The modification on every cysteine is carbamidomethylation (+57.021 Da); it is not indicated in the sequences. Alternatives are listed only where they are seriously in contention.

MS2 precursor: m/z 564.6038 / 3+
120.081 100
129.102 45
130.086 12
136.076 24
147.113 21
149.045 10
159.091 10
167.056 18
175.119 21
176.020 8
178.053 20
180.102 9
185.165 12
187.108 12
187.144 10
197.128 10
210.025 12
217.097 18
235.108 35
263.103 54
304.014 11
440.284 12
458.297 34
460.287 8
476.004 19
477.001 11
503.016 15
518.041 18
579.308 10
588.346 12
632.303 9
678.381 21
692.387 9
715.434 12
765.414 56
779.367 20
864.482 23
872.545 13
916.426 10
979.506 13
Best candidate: QLAYNWHFEVNDR
ID confidence: likely
Measured neutral mass: 1690.790 Da
Annotated peaks: 120.081 is immonium F | 136.076 is immonium Y | 159.091 is immonium W | 175.119 is y1 | 632.303 is y5 | 779.367 is y6 | 916.426 is y7

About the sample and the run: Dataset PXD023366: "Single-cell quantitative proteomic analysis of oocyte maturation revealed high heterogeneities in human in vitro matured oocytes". The sample was prepared from Homo sapiens. Experimental condition: material: oocyte (single cell); time: metaphase II; treatment: in vivo maturation. Enzyme used for proteolysis: trypsin. The instrument in this experiment was Q Exactive HF; ions were fragmented by HCD.